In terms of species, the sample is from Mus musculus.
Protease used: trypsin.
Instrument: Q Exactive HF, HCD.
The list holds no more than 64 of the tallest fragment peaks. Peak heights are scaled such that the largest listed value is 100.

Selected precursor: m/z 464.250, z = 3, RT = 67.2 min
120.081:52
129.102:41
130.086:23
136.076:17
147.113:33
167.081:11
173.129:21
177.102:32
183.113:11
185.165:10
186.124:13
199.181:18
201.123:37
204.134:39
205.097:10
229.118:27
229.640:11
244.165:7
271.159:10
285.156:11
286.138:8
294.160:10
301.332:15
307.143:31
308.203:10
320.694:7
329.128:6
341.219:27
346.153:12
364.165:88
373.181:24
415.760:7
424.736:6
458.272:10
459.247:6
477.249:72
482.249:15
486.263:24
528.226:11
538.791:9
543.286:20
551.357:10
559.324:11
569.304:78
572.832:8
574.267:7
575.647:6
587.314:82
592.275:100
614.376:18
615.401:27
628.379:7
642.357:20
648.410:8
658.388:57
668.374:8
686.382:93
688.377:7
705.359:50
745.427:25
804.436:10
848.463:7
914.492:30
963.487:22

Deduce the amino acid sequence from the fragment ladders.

From precursor m/z 464.250 and charge 3+, the neutral mass comes to 1389.728 Da.

From a start of water plus a proton (19.018), the y ions read from the C-terminal end:
y1 147.113: +128.095 = K
y2 204.134: +57.021 = G
y3 307.143: +103.009 = C
y4 364.165: +57.022 = G
y5 477.249: +113.084 = L/I
y6 592.275: +115.026 = D
y7 705.359: +113.084 = L/I
Subtract the last y ion from the whole peptide (MH+): 685.38 = a gap that this step does not resolve

b-ion series, N-terminus onward, starting at 1.007 (a proton):
b? 373.181: +372.174 = tentatively W + W
b? 486.263: +113.082 = L/I
b? 587.314: +101.051 = T
b? 686.382: +99.068 = V
b? 914.492: +228.110 = a mass that would fit D + L/I, or E + V, or M + P

Combined: [gap 372.174]LTVLDLGCGK. These steps give only the mass of each gap. Any L could be I.

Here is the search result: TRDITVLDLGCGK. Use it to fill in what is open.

372.174 Da is TRD, whose residues add up to 372.176.
Total: 1389.729 Da calculated, 1389.728 Da from the precursor.

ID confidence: secure
Assigned peaks: 129.102 -> y1-H2O | 130.086 -> y1-NH3 | 147.113 -> y1 | 173.129 -> TV-CO internal | 183.113 -> TV-H2O internal | 186.124 -> y2-H2O | 201.123 -> TV internal | 204.134 -> y2 | 229.118 -> DI internal | 285.156 -> b5-H2O 2+ | 286.138 -> DLG internal | 294.160 -> b5 2+ | 307.143 -> y3 | 346.153 -> y4-H2O | 364.165 -> y4 | 373.181 -> b3 | 458.272 -> a4 | 477.249 -> y5 | 486.263 -> b4 | 559.324 -> a5 | 569.304 -> b5-H2O | 574.267 -> y6-H2O | 587.314 -> b5 | 592.275 -> y6 | 658.388 -> a6 | 668.374 -> b6-H2O | 686.382 -> b6 | 705.359 -> y7 | 914.492 -> b8